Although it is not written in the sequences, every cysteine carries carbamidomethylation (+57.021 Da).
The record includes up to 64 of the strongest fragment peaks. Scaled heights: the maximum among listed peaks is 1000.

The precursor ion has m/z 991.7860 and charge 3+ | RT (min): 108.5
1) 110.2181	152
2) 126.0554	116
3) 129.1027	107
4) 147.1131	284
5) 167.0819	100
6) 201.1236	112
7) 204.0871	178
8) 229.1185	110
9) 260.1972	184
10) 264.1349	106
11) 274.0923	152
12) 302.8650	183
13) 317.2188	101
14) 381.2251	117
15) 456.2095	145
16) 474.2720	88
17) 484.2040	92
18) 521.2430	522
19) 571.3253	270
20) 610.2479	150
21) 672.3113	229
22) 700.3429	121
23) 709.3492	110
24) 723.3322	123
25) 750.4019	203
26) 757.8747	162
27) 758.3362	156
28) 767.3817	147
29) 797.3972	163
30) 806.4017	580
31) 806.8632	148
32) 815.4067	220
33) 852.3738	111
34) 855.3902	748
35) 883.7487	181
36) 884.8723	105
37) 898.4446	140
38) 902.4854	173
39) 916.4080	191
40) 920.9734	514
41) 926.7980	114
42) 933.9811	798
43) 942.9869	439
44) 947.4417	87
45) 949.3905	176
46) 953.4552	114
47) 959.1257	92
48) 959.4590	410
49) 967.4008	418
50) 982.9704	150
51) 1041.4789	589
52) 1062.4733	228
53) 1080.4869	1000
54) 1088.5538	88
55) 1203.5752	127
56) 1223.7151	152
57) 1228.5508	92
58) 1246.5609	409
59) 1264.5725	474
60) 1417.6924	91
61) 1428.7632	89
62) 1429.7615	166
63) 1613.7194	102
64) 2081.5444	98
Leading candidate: EVHDELEDLPSPPPPLS[Phospho]PPPTTS[Phospho]PHK (prob. 70%); EVHDELEDLPSPPPPLS[Phospho]PPPT[Phospho]TSPHK (prob. 10%); EVHDELEDLPSPPPPLS[Phospho]PPPTT[Phospho]SPHK (prob. 10%)
The peaks do not settle the modification site.
From protein: Gephyrin (GPHN, Q9NQX3) | Organism: Homo sapiens | Measured neutral mass: 2972.336 Da
Fragment matches, assuming the first: y1-18 at 129.1027; y1 at 147.1131; a2 at 201.1236; b2 at 229.1185; y3 at 381.2251; b8^2+ at 484.2040; y9^2+ at 521.2430; b5 at 610.2479; b12-18^2+ at 672.3113; y13-98^2+ at 709.3492; b6 at 723.3322; y14-98^2+ at 757.8747; y13^2+ at 758.3362; y15-98^2+ at 806.4017; y14^2+ at 806.8632; b7 at 852.3738; y15^2+ at 855.3902; y17-98^2+ at 898.4446; y17^2+ at 947.4417; b8-18 at 949.3905; prec-98^3+ at 959.1257; b8 at 967.4008; y9 at 1041.4789; b9-18 at 1062.4733; b9 at 1080.4869; b11-18 at 1246.5609; b11 at 1264.5725; y13-98 at 1417.6924

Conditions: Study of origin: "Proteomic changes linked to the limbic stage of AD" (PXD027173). The sample comes from Homo sapiens. Postmortem brain regions affected in the limbic stage of Alzheimer's disease (Braak III-IV) were compared with control brains by global proteomics, acetylation stoichiometry and phosphoproteomics. The regions are total hippocampus, CA1, entorhinal cortex and perirhinal cortex. Only 7 runs are deposited here, all from Alzheimer's disease tissue, mostly phosphoproteome runs. Sample conditions: material: brain tissue, entorhinal cortex; clinical group: Alzheimer's disease (Braak stage III-IV); extract: Fe(III)-IMAC phosphopeptide enrichment. Peptides were produced with trypsin as the protease. The spectra come from Q Exactive HF, and fragmentation was by HCD.